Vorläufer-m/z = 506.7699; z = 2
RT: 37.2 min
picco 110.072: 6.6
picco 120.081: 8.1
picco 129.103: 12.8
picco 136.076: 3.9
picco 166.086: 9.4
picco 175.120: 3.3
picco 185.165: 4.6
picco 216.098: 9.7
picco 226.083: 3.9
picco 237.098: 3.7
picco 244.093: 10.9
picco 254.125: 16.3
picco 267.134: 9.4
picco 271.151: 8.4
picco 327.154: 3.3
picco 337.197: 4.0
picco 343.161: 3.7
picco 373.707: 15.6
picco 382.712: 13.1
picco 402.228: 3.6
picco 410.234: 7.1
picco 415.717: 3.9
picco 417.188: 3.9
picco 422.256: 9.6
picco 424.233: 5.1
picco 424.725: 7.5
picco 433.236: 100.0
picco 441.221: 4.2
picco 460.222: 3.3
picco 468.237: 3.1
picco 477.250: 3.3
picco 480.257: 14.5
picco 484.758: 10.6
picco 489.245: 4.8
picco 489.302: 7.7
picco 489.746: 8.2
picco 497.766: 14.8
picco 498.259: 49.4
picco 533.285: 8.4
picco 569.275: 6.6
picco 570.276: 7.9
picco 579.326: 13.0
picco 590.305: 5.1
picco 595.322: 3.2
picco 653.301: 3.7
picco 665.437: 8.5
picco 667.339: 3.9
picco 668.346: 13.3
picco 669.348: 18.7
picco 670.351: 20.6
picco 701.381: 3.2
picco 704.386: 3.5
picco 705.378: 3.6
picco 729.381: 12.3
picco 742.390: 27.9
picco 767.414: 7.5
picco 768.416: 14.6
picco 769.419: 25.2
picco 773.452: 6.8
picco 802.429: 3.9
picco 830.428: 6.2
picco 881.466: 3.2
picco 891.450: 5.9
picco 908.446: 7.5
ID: NRYVGRTF (prob. 99%)
Mods: none
Molecular formula: C45H69N15O12
Monoisotopic mass: 1011.5250 Da
Protein match: Amidophosphoribosyltransferase (PPAT, Q06203)
Protein positions: 350-357
Neutral mass: 1011.525 Da
Residues the ladder does not order: N1-R2
Interpreted peaks:
120.081: immonium F
136.076: immonium Y
166.086: y1
254.125: b2-NH3
267.134: y2
271.151: b2
373.707: b6++
415.717: b7-NH3++
417.188: b3-NH3
424.233: b7++
480.257: y4
497.766: p-H2O++
498.259: p-NH3++
533.285: b4
579.326: y5
590.305: b5
729.381: b6-NH3
742.390: y6
830.428: b7-NH3
881.466: y7-NH3

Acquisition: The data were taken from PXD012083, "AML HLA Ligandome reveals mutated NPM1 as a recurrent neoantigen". Sample: Homo sapiens. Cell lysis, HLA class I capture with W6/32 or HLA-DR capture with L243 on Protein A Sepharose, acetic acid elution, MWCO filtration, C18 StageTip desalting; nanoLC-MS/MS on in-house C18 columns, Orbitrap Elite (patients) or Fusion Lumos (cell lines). Sample details: clinical group: acute myeloid leukemia; extract: HLA-bound peptides (immunoprecipitation). No digest: the peptides were measured without adding a protease. For these spectra the fragmentation method was HCD.